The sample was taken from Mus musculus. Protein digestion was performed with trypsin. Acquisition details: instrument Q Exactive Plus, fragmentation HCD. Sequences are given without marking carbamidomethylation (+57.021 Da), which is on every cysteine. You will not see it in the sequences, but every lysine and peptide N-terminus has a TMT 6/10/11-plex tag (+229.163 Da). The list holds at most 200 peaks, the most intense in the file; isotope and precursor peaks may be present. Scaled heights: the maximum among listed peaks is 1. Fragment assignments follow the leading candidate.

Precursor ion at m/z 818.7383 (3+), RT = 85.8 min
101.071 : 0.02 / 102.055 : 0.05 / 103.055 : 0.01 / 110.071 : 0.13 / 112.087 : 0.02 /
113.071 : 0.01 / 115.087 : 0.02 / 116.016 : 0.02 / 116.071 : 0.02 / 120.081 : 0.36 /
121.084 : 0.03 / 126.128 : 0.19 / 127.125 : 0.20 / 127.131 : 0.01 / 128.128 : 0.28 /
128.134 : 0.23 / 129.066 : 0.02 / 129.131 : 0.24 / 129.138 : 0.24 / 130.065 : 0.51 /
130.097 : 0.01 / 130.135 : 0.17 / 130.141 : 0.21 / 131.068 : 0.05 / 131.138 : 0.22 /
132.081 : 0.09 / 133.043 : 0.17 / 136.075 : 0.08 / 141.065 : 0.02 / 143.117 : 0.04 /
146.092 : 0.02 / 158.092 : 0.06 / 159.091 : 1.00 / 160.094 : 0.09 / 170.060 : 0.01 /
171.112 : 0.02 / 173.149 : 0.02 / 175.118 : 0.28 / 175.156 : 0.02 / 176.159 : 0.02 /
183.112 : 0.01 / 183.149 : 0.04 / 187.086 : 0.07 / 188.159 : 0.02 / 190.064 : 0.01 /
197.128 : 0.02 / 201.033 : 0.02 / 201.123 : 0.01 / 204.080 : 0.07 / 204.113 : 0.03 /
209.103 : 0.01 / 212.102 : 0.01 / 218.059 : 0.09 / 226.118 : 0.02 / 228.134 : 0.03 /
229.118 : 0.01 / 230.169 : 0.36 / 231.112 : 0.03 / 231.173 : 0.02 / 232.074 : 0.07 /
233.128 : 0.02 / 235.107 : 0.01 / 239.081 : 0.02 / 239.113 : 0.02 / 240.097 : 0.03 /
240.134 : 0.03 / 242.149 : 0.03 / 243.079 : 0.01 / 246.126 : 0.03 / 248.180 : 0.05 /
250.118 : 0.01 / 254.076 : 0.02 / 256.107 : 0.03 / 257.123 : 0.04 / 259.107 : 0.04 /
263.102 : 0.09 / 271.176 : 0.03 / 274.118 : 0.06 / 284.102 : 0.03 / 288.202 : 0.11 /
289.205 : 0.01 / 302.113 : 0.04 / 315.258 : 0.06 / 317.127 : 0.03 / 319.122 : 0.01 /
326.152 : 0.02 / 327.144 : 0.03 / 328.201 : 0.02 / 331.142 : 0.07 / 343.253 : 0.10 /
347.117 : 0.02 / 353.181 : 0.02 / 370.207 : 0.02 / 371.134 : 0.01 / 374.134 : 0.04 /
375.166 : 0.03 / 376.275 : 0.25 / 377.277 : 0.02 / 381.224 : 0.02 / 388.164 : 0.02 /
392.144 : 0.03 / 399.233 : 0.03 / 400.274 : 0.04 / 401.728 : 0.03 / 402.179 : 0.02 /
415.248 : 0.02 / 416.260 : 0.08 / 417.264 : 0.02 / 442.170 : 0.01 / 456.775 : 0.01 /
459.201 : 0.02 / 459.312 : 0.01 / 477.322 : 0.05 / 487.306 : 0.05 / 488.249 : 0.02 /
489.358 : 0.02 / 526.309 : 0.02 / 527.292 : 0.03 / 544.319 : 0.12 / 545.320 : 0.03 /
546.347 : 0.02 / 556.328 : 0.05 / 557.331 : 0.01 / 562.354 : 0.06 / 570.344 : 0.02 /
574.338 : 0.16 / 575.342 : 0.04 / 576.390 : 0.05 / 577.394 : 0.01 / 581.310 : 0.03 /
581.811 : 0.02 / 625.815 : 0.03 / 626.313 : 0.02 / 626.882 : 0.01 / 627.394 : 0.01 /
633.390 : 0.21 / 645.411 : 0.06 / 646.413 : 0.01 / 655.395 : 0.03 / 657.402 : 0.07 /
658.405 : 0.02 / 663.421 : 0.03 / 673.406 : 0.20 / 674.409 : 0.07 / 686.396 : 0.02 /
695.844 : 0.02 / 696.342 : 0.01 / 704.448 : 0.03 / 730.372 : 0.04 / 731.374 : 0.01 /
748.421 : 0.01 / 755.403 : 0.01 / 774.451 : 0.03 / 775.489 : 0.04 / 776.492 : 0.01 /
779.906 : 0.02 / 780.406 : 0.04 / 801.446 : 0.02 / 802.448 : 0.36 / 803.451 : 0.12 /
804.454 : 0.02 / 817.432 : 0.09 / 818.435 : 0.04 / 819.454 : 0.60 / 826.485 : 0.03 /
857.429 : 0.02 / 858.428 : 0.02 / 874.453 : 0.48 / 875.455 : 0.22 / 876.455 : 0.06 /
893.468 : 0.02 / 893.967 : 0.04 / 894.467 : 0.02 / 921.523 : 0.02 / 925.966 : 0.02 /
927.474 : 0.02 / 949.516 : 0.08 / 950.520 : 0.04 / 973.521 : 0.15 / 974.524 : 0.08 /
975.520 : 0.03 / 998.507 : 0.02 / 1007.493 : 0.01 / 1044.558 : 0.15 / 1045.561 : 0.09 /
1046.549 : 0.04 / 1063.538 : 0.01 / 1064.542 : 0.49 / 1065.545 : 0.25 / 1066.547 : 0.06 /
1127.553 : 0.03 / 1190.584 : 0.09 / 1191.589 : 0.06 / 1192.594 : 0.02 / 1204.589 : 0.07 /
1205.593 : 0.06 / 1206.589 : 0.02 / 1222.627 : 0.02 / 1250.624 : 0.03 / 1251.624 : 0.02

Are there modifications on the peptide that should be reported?
No, none to report.

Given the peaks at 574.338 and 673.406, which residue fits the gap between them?
The peaks are 99.068 apart, matching valine (V) with residue mass 99.068.

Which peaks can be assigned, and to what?
175.118 [y1] | 288.202 [y2] | 416.260 [y3] | 544.319 [y4] | 657.402 [y5] | 874.453 [y7] | 973.521 [y8] | 1044.558 [y9] | 1204.589 [y10] | 695.844 [y11++] | 343.253 [b1] | 400.274 [b2] | 487.306 [b3] | 574.338 [b4] | 673.406 [b5] | 802.448 [b6] | 949.516 [b7] | 1064.542 [b8] | 1250.624 [b9] | 158.092 [y1-NH3] | 271.176 [y2-NH3] | 399.233 [y3-NH3] | 526.309 [y4-H2O] | 527.292 [y4-NH3] | 857.429 [y7-NH3] | 556.328 [b4-H2O] | 655.395 [b5-H2O] | 315.258 [a1] | 459.312 [a3] | 546.347 [a4] | 645.411 [a5] | 774.451 [a6] | 921.523 [a7] | 1222.627 [a9] | 143.117 [internal-AV-CO] | 171.112 [internal-AV] | 190.064 [internal-GC-CO] | 201.123 [internal-VE-CO] | 204.080 [internal-CA-CO] | 218.059 [internal-GC] | 228.134 [internal-AVG] | 229.118 [internal-VE] | 232.074 [internal-CA] | 235.107 [internal-FD-CO] | 242.149 [internal-IQ] | 257.123 [internal-QQ] | 263.102 [internal-FD] | 274.118 [internal-DW-CO] | 302.113 [internal-DW] | 317.127 [internal-VGC] | 319.122 [internal-WC-CO] | 331.142 [internal-CAV] | 347.117 [internal-WC] | 370.207 [internal-IQQ] | 374.134 [internal-EFD-H2O] | 388.164 [internal-CAVG] | 392.144 [internal-EFD] | 402.179 [internal-CIQ] | 459.201 [internal-GCIQ] | 101.071 [imm Q] | 102.055 [imm E] | 112.087 [imm R-NH3] | 120.081 [imm F] | 133.043 [imm C(cam)] | 159.091 [imm W] | 230.169 [whole tag] | 126.128 [reporter] | 127.125 [reporter] | 127.131 [reporter] | 128.128 [reporter] | 128.134 [reporter] | 129.131 [reporter] | 129.138 [reporter] | 130.135 [reporter] | 130.141 [reporter] | 131.138 [reporter] | 121.084 [imm F isotope] | 160.094 [imm W isotope] | 231.173 [whole tag isotope] | 289.205 [y2 isotope] | 417.264 [y3 isotope] | 545.320 [y4 isotope] | 557.331 [b4-H2O isotope] | 575.342 [b4 isotope] | 646.413 [a5 isotope] | 658.405 [y5 isotope] | 674.409 [b5 isotope] | 696.342 [y11++ isotope] | 803.451 [b6 isotope] | 804.454 [b6 2nd isotope] | 858.428 [y7-NH3 isotope] | 875.455 [y7 isotope] | 876.455 [y7 2nd isotope] | 950.520 [b7 isotope] | 974.524 [y8 isotope] | 975.520 [y8 2nd isotope] | 1045.561 [y9 isotope] | 1065.545 [b8 isotope] | 1066.547 [b8 2nd isotope] | 1205.593 [y10 isotope] | 1206.589 [y10 2nd isotope] | 1251.624 [b9 isotope]

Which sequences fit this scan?
IGSSVEFDWCAVGCIQQLR - high

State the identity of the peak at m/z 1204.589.
That peak, m/z 1204.589, is y10: the last 10 residues (CAVGCIQQLR), charge 1+.

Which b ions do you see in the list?
b1, b2, b3, b4, b5, b6, b7, b8 and b9.

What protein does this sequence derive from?
Multifunctional protein CAD (Cad, B2RQC6), residues 945 to 963.

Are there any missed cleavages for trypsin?
None present.